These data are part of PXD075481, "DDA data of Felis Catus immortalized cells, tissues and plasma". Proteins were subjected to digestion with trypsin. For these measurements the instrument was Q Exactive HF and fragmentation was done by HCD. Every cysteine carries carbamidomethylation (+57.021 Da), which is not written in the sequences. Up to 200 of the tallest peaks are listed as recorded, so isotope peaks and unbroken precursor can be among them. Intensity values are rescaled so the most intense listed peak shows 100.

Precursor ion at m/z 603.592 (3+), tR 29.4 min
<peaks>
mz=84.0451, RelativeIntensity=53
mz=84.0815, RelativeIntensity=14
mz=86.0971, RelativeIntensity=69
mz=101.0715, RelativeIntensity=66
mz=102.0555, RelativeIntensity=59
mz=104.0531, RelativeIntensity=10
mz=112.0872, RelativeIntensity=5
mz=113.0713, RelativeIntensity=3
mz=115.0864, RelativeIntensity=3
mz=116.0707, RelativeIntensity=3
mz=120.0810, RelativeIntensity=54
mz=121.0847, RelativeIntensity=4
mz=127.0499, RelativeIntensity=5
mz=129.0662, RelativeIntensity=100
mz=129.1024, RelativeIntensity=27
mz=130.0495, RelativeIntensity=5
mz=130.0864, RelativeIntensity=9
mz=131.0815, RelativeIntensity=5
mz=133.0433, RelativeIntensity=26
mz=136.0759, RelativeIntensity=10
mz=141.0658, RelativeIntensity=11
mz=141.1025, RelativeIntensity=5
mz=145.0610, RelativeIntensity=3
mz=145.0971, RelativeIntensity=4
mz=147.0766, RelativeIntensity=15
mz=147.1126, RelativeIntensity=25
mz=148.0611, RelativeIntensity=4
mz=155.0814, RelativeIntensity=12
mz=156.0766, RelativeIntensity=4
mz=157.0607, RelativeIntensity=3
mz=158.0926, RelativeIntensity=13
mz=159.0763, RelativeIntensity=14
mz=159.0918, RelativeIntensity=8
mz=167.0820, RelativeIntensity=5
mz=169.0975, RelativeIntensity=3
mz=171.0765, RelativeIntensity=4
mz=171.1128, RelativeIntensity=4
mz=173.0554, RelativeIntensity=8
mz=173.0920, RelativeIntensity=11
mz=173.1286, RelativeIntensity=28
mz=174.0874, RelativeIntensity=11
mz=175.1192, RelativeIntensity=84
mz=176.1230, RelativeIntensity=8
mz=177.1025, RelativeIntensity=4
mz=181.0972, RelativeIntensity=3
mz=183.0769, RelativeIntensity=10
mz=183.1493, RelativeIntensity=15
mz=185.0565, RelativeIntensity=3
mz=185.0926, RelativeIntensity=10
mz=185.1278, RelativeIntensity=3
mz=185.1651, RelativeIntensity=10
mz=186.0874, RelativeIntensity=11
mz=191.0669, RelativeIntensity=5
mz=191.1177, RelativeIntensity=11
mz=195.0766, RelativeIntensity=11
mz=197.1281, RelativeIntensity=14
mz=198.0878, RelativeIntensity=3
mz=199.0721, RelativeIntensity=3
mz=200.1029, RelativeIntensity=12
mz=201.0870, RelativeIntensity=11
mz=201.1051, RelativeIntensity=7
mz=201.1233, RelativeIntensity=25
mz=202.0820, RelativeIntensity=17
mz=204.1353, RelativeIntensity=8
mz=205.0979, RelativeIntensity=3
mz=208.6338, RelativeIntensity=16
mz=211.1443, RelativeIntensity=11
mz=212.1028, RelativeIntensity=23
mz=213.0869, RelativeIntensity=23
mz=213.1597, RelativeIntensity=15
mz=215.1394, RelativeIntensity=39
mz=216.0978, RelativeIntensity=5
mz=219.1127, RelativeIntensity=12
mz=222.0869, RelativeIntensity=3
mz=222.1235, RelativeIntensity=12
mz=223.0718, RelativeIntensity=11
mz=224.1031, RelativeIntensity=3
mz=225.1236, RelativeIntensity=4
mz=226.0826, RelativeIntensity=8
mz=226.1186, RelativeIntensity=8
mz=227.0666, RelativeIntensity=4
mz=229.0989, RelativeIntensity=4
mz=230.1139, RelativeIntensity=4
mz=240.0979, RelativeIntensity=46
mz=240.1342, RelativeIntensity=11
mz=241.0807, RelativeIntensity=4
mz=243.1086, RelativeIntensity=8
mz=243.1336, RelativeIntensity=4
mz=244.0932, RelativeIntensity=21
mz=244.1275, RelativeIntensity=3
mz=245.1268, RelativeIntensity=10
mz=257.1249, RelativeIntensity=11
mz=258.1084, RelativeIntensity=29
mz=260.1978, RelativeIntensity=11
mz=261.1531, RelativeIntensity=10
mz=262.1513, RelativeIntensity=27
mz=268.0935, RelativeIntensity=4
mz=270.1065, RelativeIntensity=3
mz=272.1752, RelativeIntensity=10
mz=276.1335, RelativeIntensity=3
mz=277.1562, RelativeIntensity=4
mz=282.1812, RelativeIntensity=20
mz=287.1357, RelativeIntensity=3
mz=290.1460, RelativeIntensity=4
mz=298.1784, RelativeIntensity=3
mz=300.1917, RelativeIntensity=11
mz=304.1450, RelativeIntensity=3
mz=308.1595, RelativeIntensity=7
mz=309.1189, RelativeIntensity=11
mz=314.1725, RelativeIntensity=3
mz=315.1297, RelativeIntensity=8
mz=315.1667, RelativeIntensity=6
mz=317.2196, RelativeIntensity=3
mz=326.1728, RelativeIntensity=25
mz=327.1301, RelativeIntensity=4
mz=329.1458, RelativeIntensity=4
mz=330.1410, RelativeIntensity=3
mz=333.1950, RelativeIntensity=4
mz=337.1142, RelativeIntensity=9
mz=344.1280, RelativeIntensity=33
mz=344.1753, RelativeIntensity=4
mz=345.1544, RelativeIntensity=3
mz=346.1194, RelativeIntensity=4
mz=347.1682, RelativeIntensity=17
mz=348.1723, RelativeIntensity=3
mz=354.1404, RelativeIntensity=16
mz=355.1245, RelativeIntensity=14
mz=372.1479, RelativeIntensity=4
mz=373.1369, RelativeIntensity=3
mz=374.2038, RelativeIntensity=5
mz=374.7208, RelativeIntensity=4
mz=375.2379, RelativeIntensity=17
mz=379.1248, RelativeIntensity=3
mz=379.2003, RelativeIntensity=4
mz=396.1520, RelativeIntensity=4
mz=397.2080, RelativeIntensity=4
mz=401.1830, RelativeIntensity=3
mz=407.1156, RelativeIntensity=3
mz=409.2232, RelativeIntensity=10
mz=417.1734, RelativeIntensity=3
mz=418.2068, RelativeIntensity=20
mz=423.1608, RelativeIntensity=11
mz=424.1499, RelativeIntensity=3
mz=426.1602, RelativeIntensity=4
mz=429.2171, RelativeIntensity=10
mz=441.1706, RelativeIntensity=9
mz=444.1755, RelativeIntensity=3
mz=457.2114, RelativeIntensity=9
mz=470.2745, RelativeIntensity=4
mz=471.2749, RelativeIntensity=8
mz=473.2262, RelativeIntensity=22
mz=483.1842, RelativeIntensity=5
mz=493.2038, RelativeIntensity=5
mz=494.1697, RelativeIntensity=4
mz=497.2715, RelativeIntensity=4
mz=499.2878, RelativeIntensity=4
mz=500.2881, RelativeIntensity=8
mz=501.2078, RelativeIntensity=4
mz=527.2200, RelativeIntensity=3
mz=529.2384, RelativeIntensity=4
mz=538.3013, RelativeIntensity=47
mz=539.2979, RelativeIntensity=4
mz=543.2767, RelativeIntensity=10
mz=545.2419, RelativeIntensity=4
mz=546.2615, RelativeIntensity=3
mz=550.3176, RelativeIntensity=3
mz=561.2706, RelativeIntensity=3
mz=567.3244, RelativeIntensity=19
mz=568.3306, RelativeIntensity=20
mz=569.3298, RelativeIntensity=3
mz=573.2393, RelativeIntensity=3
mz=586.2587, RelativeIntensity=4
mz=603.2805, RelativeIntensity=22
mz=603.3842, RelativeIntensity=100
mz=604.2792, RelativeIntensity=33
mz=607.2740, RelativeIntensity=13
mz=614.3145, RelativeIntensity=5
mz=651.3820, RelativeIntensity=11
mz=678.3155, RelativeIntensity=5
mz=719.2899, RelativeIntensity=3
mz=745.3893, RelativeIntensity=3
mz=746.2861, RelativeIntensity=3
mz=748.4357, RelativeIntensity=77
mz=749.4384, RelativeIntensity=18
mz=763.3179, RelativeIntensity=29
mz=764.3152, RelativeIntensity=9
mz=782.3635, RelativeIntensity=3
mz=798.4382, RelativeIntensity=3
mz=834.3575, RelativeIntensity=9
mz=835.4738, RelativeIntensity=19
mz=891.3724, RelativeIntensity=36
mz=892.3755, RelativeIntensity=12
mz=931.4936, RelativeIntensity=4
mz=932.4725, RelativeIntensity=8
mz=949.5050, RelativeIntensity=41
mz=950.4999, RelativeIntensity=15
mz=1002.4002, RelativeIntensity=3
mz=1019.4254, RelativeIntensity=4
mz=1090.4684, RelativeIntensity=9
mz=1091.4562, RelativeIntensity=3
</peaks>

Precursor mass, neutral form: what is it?
1807.754 Da, obtained as 3 × (m/z − 1.00728).

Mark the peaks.
175.12 is y1 | 290.15 is y2 | 347.17 is y3 | 174.09 is y3++ | 418.21 is y4 | 546.26 is y5 | 763.32 is y7 | 834.36 is y8 | 891.37 is y9 | 1019.43 is y10 | 1090.47 is y11 | 129.07 is b2 | 258.11 is b3 | 329.15 is b4 | 158.09 is y1-NH3 | 330.14 is y3-NH3 | 401.18 is y4-NH3 | 529.24 is y5-NH3 | 586.26 is y6-NH3 | 746.29 is y7-NH3 | 1002.40 is y10-NH3 | 240.10 is b3-H2O | 483.18 is b6-H2O | 101.07 is a2 | 230.11 is a3 | 244.09 is int. AGD | 257.12 is int. AQG | 315.13 is int. AGDA | 346.12 is int. CGQ | 373.14 is int. EAGD | 84.05 is imm. E-H2O | 102.06 is imm. E | 112.09 is imm. R-NH3 | 120.08 is imm. F | 133.04 is imm. C(cam) | 121.08 is imm. F 13C | 176.12 is y1 13C | 348.17 is y3 13C | 764.32 is y7 13C | 892.38 is y9 13C

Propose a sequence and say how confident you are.
GAEAGDAFAQGACGQAGDR
Assignment confidence: very high
Apparently also in the isolation window: EQNSPIYISR (2+), giving 262.15 is y2 | 375.24 is y3 | 538.30 is y4 | 651.38 is y5 | 748.44 is y6 | 835.47 is y7